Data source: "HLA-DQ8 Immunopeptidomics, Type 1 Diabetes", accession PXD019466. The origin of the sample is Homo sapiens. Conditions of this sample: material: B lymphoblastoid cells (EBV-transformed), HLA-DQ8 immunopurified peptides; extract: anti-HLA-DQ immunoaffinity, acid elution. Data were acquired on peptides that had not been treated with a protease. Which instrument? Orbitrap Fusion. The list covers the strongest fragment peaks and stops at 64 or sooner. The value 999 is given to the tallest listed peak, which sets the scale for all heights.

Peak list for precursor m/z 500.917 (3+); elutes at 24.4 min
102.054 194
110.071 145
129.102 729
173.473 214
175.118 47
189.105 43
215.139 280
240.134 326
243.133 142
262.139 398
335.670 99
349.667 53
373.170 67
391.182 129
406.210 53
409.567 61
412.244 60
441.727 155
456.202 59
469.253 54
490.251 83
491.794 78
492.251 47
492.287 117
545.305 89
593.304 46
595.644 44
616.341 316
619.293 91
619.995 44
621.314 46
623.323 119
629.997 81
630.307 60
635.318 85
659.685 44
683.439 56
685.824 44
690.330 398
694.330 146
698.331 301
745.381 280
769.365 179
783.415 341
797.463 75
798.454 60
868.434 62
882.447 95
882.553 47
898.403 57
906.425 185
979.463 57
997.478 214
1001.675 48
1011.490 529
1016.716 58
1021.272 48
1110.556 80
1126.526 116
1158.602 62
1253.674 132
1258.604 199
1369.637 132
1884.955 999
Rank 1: LEKSHCIAEVEKD
Chance of being right: 0.99
Molecular formula: C63H105N17O23S
Calculated mass: 1499.7290 Da
Share of listed intensity explained: 40%
Backbone bonds with an ion: 9 of 12
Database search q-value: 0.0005
Protein match: Albumin (ALB, P02769)
Organism: Bos taurus
Observed mass: 1499.729 Da
Residues whose order the peaks leave open: K3-H5, K12-D13
Labelled peaks:
102.054 194 Imm-E
110.071 145 Imm-H
129.102 729 none
173.473 214 none
175.118 47 none
189.105 43 none
215.139 280 a(2)
240.134 326 none
243.133 142 b(2)
262.139 398 y(2)
335.670 99 none
349.667 53 b(6)(2+)
373.170 67 y(3)-H2O
391.182 129 y(3)
406.210 53 b(7)(2+)
409.567 61 none
412.244 60 none
441.727 155 b(8)(2+)
456.202 59 int KSHC
469.253 54 none
490.251 83 y(4)
491.794 78 none
492.251 47 none
492.287 117 none
545.305 89 none
593.304 46 none
595.644 44 none
616.341 316 none
619.293 91 y(5)
619.995 44 none
621.314 46 none
623.323 119 none
629.997 81 none
630.307 60 none
635.318 85 none
659.685 44 none
683.439 56 none
685.824 44 none
690.330 398 y(6)
694.330 146 y(12)(2+)
698.331 301 b(6)
745.381 280 none
769.365 179 none
783.415 341 none
797.463 75 none
798.454 60 none
868.434 62 none
882.447 95 b(8)
882.553 47 none
898.403 57 none
906.425 185 y(8)
979.463 57 none
997.478 214 none
1001.675 48 none
1011.490 529 b(9)
1016.716 58 none
1021.272 48 none
1110.556 80 b(10)
1126.526 116 none
1158.602 62 none
1253.674 132 none
1258.604 199 y(11)
1369.637 132 y(12)-H2O
1884.955 999 none